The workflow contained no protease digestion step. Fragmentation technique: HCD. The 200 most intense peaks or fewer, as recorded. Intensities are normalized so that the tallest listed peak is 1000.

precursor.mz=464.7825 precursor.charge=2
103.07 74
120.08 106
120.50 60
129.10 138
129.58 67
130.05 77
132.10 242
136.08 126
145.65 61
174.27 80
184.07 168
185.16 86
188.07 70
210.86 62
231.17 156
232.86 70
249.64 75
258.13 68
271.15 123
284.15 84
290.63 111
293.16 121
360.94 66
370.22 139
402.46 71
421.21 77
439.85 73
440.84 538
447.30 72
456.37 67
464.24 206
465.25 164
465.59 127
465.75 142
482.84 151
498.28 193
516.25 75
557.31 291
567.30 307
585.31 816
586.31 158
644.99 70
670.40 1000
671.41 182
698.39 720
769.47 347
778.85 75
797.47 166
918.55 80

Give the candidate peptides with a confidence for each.
#1 NRVQSLVL	99%

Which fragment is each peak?
132.10 [y1], 231.17 [y2], 249.64 [b4(2+)], 271.15 [b2], 284.15 [b5-H2O(2+)], 293.16 [b5(2+)], 370.22 [b3], 498.28 [b4], 557.31 [a5], 567.30 [b5-H2O], 585.31 [b5], 586.31 [b5 iso1], 670.40 [a6], 671.41 [a6 iso1], 698.39 [b6], 769.47 [a7], 797.47 [b7]

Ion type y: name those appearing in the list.
y1 and y2.